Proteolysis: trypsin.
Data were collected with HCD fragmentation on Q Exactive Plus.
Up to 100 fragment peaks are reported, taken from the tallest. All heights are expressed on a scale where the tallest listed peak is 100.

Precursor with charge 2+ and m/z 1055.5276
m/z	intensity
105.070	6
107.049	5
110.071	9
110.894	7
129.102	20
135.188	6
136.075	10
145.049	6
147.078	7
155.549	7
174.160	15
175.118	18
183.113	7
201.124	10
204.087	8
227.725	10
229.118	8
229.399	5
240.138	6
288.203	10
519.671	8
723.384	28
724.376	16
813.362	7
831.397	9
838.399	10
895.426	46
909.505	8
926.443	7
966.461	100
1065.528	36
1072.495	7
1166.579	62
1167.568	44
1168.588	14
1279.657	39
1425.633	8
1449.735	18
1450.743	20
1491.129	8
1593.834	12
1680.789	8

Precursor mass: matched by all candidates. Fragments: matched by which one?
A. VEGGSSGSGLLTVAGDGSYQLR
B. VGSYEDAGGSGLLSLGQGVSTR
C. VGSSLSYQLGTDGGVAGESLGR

A, that is, VEGGSSGSGLLTVAGDGSYQLR.

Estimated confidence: near certain
Annotation:
136.08	imm Y
175.12	y1
201.12	a2
229.12	b2
288.20	y2
723.38	y6
813.36	b10-H2O
831.40	b10
838.40	y7
895.43	y8
926.44	b11-H2O
966.46	y9
1065.53	y10
1166.58	y11
1279.66	y12
1593.83	y16